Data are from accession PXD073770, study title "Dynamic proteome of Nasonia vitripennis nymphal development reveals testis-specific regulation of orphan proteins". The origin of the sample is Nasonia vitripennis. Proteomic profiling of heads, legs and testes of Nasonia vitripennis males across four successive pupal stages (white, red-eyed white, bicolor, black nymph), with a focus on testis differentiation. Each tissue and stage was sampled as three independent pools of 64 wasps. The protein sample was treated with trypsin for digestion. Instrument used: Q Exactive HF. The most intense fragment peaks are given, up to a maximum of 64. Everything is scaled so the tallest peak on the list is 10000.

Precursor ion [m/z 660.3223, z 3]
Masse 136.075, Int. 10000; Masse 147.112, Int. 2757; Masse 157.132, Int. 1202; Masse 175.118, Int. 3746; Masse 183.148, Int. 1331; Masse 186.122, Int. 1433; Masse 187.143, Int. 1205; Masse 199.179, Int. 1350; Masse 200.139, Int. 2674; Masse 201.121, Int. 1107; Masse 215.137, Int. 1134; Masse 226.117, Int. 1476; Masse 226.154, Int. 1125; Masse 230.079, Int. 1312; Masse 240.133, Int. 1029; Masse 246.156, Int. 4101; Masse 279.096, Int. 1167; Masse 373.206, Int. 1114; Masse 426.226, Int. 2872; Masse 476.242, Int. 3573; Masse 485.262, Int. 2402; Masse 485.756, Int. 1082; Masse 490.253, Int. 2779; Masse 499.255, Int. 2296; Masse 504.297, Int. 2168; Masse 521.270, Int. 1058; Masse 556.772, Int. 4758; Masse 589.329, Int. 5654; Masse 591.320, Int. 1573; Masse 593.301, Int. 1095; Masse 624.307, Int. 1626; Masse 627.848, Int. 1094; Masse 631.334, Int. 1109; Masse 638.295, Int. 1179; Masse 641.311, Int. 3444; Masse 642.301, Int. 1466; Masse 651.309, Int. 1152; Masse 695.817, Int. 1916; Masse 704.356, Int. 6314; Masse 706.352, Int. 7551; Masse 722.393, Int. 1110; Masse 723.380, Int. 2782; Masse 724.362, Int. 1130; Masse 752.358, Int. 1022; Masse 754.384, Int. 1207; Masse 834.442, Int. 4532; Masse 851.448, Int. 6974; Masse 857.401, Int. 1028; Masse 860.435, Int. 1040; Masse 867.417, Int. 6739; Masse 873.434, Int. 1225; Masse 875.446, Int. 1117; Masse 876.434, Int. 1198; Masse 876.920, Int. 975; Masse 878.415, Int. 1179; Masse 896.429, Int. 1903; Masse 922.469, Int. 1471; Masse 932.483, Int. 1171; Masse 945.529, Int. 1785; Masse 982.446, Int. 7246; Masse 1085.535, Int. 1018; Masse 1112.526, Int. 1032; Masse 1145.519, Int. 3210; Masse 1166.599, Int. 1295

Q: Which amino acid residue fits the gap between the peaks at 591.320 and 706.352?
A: A gap of 115.032 fits aspartate (D), residue mass 115.027.

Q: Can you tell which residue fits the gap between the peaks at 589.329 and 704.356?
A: The observed gap, 115.027, agrees with the residue mass of aspartate (D), 115.027.

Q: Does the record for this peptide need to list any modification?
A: No modifications to list.

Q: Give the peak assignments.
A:
| m/z | ion |
|---|---|
| 136.08 | imm(Y) |
| 175.12 | y1 |
| 187.14 | internal IT-CO |
| 201.12 | internal LS |
| 215.14 | internal IT |
| 246.16 | y2 |
| 279.10 | internal YD |
| 476.24 | y4 |
| 490.25 | b8-H2O++ |
| 499.26 | b8++ |
| 504.30 | b4 |
| 556.77 | b9++ |
| 589.33 | y5 |
| 591.32 | b5 |
| 638.30 | b10++ |
| 695.82 | b11++ |
| 704.36 | y6 |
| 706.35 | b6 |
| 752.36 | b12++ |
| 834.44 | b7 |
| 867.42 | y7 |
| 982.45 | y8 |
| 1112.53 | b9 |
| 1145.52 | y9 |

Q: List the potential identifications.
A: ARYLSDKYDYDITEAR
Confidence: 0.99
Next best: none in contention

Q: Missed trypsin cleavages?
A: 2 skipped, after R2 and K7.